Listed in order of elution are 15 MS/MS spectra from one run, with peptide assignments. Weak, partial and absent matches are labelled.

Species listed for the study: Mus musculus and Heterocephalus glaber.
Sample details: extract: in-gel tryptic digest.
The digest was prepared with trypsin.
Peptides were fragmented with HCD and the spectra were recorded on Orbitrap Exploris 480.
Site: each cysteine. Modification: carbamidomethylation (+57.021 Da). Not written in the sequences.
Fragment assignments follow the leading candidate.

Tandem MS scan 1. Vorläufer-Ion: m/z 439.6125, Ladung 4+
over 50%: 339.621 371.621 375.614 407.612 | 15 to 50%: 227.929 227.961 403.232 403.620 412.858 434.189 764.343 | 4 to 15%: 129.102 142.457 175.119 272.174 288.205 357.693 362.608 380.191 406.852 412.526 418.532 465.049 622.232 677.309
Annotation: none
Best hit: no reliable match
Measured neutral mass: 1754.421 Da

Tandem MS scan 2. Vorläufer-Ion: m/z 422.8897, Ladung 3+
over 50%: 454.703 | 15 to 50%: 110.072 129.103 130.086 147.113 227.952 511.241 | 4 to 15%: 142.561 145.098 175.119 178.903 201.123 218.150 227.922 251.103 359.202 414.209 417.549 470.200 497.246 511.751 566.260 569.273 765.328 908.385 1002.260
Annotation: none
Best hit: no reliable match
Measured neutral mass: 1265.647 Da

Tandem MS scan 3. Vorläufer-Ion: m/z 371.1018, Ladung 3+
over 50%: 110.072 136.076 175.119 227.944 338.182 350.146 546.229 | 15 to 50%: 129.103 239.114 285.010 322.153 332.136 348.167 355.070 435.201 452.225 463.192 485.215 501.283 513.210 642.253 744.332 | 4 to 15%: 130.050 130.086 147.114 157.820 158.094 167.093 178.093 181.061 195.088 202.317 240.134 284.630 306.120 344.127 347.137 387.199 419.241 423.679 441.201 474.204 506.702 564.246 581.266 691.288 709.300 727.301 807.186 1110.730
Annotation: none
Best hit: not identified
Measured neutral mass: 1110.284 Da

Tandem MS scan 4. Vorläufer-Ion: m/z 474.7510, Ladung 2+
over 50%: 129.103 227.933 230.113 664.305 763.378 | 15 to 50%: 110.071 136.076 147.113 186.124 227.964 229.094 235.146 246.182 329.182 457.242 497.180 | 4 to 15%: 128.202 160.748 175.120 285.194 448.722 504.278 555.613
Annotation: {"763.378": "y6", "664.305": "y5", "186.124": "b2", "175.120": "y1", "504.278": "y4", "285.194": "b3"}
Best hit: GKVCSLER
Certainty: 80%
Runners-up: anything else (prob. 20%)
Measured neutral mass: 947.487 Da

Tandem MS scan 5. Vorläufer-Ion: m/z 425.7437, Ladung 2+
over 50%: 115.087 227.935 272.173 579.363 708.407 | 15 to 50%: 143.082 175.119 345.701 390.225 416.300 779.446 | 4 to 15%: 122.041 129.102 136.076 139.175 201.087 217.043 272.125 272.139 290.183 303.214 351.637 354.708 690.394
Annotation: {"708.407": "y5", "579.363": "y4", "115.087": "a2", "143.082": "b2", "175.119": "y1", "416.300": "y3", "345.701": "y5-H2O++", "390.225": "y6++", "779.446": "y6", "303.214": "y2", "354.708": "y5++", "290.183": "y4++", "690.394": "y5-H2O", "201.087": "int AE", "136.076": "Y immonium", "272.125": "b3"}
Best hit: AAEYLKR
Certainty: 95%
Modifications: none
Monoisotopic mass: 849.4709 Da
Measured neutral mass: 849.473 Da

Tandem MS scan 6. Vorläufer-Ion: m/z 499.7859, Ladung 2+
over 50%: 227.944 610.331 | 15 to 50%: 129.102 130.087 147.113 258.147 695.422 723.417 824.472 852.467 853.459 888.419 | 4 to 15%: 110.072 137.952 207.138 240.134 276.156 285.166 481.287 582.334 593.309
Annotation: {"610.331": "b5", "852.467": "b7", "723.417": "b6", "147.113": "y1", "129.102": "y1-H2O", "695.422": "a6", "130.087": "y1-NH3", "258.147": "y2-H2O", "276.156": "y2", "582.334": "a5", "481.287": "b4", "593.309": "b5-NH3", "285.166": "b2"}
Best hit: RQPVEIEK
Certainty: 85%
Runners-up: anything else (prob. 15%)
Modifications: none
Monoisotopic mass: 997.5556 Da
Measured neutral mass: 997.557 Da

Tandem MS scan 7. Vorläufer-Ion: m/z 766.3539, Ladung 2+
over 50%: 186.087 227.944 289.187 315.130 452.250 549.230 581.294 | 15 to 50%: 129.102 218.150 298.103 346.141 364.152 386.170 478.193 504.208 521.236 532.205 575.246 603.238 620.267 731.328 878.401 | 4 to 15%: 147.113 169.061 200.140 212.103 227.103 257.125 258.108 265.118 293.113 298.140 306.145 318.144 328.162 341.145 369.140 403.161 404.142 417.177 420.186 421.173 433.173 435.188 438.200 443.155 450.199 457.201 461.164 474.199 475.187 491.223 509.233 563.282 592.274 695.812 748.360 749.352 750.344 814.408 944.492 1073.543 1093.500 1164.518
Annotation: none
Best hit: unassigned
Measured neutral mass: 1530.693 Da

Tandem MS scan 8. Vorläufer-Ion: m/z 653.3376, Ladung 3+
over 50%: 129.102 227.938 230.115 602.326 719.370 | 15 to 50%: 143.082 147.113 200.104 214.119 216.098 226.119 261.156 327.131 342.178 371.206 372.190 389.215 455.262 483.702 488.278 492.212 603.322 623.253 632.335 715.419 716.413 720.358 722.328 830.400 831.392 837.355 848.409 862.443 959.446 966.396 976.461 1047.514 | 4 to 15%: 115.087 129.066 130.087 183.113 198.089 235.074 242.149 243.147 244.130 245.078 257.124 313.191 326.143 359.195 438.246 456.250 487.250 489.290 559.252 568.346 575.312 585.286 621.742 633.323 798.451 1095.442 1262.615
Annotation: none
Best hit: not identified
Measured neutral mass: 1956.991 Da
Part of the spectrum fits: M(ox)SMKEVDEQM(ox)LNVQNK/3 at m/z 652.63, with y1 147.113, b2 235.074, y2 261.156, y3 389.215, y5 602.326, b5 623.253, y7 862.443, b8 966.396

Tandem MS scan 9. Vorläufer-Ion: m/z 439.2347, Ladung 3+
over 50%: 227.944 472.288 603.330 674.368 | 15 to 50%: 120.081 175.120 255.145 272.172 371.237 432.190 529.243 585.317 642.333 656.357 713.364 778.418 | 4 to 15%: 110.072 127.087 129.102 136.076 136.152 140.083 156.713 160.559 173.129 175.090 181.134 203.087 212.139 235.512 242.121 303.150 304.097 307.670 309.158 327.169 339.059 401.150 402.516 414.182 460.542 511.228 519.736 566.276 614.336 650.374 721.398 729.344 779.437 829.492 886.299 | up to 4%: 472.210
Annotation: none
Best hit: unknown
Measured neutral mass: 1314.682 Da

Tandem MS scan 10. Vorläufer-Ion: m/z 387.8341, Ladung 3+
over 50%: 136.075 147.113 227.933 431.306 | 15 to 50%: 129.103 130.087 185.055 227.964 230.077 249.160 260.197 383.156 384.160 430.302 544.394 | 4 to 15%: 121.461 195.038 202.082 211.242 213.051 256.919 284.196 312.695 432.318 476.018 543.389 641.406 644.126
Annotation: none
Best hit: none found
Measured neutral mass: 1160.480 Da

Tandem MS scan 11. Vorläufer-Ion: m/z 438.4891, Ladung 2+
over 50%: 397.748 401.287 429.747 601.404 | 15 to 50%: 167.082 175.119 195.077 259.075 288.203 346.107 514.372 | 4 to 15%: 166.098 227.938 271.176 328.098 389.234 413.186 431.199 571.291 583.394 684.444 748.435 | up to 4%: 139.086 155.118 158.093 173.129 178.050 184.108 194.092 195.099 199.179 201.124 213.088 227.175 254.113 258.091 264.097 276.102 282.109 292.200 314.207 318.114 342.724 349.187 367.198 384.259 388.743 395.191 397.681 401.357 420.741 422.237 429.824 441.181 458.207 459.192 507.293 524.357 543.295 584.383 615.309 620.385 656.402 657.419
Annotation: none
Best hit: no peptide assigned
Measured neutral mass: 874.964 Da

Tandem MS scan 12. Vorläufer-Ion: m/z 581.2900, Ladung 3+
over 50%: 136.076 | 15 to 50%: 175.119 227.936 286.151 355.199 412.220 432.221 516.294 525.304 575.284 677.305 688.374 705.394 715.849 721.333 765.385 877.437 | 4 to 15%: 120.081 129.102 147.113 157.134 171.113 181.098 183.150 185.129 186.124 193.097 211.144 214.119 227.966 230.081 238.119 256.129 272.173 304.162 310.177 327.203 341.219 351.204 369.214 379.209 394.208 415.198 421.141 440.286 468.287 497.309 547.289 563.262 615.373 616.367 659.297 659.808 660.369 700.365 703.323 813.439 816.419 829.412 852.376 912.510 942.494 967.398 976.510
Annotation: {"136.076": "Y immonium", "575.284": "prec-H2O+++", "129.102": "y1-H2O", "700.365": "y6", "942.494": "y8", "120.081": "F immonium", "829.412": "y7", "310.177": "y2", "147.113": "y1"}
Best hit: YM(ox)DFKVIEGSFVYK
Certainty: 80%
Runners-up: anything else (prob. 20%)
Measured neutral mass: 1740.848 Da

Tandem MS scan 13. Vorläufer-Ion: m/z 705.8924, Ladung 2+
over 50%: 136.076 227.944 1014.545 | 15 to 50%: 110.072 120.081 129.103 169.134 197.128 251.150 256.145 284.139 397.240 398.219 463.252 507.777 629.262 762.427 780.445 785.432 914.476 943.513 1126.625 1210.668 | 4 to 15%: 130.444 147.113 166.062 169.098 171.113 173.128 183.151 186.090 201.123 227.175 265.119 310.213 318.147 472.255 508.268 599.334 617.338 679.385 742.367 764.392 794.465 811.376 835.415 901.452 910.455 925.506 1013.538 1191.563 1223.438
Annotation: none
Best hit: unidentified
Measured neutral mass: 1409.770 Da

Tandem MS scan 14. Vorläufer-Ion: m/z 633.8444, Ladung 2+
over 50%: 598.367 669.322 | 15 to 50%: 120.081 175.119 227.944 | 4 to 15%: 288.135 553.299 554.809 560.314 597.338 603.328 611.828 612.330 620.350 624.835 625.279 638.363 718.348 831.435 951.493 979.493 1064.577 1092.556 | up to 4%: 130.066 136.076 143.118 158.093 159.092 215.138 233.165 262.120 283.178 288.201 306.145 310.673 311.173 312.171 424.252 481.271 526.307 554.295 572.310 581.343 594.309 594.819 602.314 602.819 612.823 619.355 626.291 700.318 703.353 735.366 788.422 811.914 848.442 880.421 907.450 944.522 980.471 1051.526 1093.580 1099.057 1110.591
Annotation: none
Best hit: not identified
Measured neutral mass: 1265.674 Da

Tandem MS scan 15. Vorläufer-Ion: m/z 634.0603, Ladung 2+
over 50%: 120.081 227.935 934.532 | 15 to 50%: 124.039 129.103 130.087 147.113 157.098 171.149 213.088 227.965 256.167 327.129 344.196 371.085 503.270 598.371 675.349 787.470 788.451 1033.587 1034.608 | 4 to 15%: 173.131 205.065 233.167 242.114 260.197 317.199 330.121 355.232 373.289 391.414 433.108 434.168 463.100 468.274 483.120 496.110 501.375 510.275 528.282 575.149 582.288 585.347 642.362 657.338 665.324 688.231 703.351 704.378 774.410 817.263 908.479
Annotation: none
Best hit: no peptide assigned
Measured neutral mass: 1266.106 Da